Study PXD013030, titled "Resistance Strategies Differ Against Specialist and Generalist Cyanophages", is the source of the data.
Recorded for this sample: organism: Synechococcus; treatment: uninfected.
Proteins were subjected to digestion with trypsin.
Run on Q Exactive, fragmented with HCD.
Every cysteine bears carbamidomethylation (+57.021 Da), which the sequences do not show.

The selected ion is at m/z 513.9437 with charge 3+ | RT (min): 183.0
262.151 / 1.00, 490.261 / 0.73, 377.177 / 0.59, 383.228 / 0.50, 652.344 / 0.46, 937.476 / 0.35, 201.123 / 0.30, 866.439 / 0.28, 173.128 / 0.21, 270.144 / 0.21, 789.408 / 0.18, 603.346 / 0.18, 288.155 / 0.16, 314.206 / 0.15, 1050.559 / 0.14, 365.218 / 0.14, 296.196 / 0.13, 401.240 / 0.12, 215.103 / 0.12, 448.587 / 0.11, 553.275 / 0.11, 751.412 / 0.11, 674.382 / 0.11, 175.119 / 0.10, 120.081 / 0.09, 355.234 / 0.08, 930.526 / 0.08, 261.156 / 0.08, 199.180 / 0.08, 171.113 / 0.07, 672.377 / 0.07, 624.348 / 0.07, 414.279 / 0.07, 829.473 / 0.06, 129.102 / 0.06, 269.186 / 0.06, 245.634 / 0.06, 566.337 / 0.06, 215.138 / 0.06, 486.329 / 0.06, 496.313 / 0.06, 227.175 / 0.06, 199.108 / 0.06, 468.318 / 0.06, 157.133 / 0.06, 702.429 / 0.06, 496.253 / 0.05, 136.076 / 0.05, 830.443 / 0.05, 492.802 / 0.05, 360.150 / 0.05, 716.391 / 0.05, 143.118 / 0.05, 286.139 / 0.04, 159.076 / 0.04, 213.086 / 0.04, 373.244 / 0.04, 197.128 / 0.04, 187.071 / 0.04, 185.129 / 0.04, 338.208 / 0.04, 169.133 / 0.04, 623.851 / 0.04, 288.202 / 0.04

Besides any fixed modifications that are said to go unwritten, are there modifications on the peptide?
Yes. Mods: deamidation on N12.

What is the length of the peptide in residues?
The peptide has 14 residues.

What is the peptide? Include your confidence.
KGFYGVVDALIN[Deamidated]SR [almost certain]

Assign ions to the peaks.
262.151 [y2+], 490.261 [y4+], 377.177 [y3+], 652.344 [b6+], 937.476 [b9+], 866.439 [b8+], 789.408 [y7+], 603.346 [y5+], 1050.559 [b10+], 215.103 [int. VD], 553.275 [b5+], 751.412 [b7+], 674.382 [y6+], 175.119 [y1+], 120.081 [immonium F], 199.180 [int. LI-CO], 624.348 [a6+], 245.634 [y4++], 227.175 [int. LI], 157.133 [int. AL-CO], 496.253 [b4+], 136.076 [immonium Y], 360.150 [y3-NH3+], 286.139 [int. VDA], 159.076 [int. DA-CO], 187.071 [int. DA], 185.129 [int. AL]